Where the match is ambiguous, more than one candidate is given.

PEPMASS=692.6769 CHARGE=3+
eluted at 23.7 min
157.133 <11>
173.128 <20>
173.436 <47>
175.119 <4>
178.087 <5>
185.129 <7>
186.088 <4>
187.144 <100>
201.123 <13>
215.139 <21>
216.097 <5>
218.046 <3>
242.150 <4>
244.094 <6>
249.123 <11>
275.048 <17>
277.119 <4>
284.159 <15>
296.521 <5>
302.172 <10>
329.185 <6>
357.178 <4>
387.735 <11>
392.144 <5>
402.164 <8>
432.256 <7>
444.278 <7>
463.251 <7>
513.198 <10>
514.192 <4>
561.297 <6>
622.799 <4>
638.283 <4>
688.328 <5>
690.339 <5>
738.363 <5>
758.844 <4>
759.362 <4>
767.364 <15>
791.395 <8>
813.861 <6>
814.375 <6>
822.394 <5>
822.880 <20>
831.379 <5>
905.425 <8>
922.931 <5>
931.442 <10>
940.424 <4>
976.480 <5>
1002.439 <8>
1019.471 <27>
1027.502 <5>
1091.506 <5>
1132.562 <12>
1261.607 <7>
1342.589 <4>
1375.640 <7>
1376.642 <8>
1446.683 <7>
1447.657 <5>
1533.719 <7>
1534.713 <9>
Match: TLSLQSANEINNTEEREK [secure]
Mods: none
Molecular formula: C84H142N26O35
Calculated mass: 2075.0131 Da
Precursor error: -2.0 ppm
Intensity explained: 65%
Bond coverage: 14 of 17
Taxon: Clostridioides difficile
Order not shown by the fragments: T1-L2, R16-K18
Fragment matches: 187.144: a2; 1019.471: y8; 215.139: b2; 822.880: y14-NH3 2+; 173.128: internal-LS-CO; 767.364: y13 2+; 284.159: b3-H2O; 201.123: internal-LS; 1132.562: y9; 931.442: y16 2+; 302.172: b3; 1534.713: y13 isotope; 791.395: y6; 905.425: y7; 1002.439: y8-NH3; 1376.642: y11 isotope; 402.164: internal-SANE; 1533.719: y13; 1375.640: y11; 1261.607: y10; 432.256: y3; 1446.683: y12; 561.297: y4; 244.094: internal-NE; 922.931: y16-NH3 2+; 216.097: internal-QS; 690.339: y5; 822.394: y14-H2O 2+; 688.328: y11 2+; 831.379: y14 2+; 622.799: y10-NH3 2+; 357.178: internal-NEI; 758.844: y13-NH3 2+; 186.088: internal-AN; 242.150: internal-LQ

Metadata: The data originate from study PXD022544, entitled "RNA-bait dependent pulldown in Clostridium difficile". The sample originates from Clostridioides difficile 630. Bait RNAs coupled to adaptor-biotin streptavidin Dynabeads M-270; lysate applied, washed, eluted with LDS sample buffer; LC-MS/MS on Orbitrap Fusion. Sample details: strain: 630; material: cell lysate; extract: RNA-bait pull-down eluate (streptavidin beads). The proteins had been digested by trypsin. Instrument = Orbitrap Fusion; fragmentation = HCD.